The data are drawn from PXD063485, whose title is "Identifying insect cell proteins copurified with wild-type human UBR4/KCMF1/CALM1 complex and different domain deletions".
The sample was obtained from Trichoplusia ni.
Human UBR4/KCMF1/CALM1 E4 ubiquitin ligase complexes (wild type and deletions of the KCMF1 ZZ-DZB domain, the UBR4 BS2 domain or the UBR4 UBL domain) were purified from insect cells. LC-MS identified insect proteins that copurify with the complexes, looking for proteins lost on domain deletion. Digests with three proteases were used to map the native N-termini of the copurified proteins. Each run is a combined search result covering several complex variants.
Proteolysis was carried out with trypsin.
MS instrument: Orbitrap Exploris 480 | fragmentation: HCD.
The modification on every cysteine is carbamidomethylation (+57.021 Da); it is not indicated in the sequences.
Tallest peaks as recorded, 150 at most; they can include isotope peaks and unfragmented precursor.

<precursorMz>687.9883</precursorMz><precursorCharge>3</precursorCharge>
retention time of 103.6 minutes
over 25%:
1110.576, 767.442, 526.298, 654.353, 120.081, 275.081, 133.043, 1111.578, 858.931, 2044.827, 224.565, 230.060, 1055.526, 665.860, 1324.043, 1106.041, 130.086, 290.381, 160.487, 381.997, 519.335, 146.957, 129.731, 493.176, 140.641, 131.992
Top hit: CNTSFDNIDDLLQHIEK (high, 90%)
Mods: only the fixed ones | Molecular formula: C87H136N24O32S | Calculated monoisotopic mass: 2060.9473 Da | Precursor neutral mass: 2060.943 Da | Order not shown by the fragments: C1-N2, T3-I8, D9-L11, H14-K17
Matched peaks: imm F 120.081; y1-NH3 130.086; a1 133.043; b2 275.081; y4 526.298; y5 654.353; y6 767.442; y9 1110.576; y9 isotope 1111.578